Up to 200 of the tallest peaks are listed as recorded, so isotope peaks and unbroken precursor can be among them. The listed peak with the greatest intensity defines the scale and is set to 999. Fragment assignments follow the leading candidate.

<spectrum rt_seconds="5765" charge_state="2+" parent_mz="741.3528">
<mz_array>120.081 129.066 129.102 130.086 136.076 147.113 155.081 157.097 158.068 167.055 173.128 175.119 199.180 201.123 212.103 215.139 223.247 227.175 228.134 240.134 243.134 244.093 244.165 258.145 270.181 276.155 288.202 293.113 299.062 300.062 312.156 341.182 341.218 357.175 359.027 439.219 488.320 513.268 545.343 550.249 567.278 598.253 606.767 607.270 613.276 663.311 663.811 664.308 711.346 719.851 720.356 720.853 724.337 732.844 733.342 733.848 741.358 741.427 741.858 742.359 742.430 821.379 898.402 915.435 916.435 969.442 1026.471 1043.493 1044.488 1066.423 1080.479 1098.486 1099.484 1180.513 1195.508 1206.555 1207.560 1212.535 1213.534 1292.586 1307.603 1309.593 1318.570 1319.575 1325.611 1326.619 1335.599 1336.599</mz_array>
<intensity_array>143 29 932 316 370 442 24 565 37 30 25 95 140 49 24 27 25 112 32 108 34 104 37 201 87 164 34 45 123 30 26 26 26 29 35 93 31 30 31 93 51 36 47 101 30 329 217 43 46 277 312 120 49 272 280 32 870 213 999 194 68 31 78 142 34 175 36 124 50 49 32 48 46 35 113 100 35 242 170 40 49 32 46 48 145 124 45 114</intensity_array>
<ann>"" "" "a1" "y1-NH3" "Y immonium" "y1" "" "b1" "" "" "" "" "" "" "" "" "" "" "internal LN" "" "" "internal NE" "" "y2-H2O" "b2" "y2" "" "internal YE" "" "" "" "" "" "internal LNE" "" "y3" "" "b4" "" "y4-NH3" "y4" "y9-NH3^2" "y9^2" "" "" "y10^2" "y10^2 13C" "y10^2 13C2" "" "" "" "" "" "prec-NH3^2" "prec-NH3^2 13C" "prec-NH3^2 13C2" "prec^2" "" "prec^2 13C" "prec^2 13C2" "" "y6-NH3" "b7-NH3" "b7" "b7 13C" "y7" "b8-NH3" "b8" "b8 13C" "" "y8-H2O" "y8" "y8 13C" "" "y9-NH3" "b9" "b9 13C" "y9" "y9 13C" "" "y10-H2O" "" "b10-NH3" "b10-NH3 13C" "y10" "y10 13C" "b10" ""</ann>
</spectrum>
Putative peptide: (+43.01)-ILNEMRDQYEK
Match confidence: 0.90
Formula: C62H100N18O22S | Calculated monoisotopic mass: 1480.6980 Da | Error: -4.7 ppm | Bond coverage: 8 of 10 | Observed mass: 1480.691 Da | Stretches of unproven order: M5-D7

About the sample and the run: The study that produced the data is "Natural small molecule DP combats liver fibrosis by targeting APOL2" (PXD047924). Sample: Homo sapiens. Recorded for this sample: strain: LX-2; material: hepatic stellate cells (live-cell labeling); comparison: 10 µM DP-PT probe versus no-probe control. The digestion used trypsin. The instrument was Q Exactive, and the fragmentation method was HCD.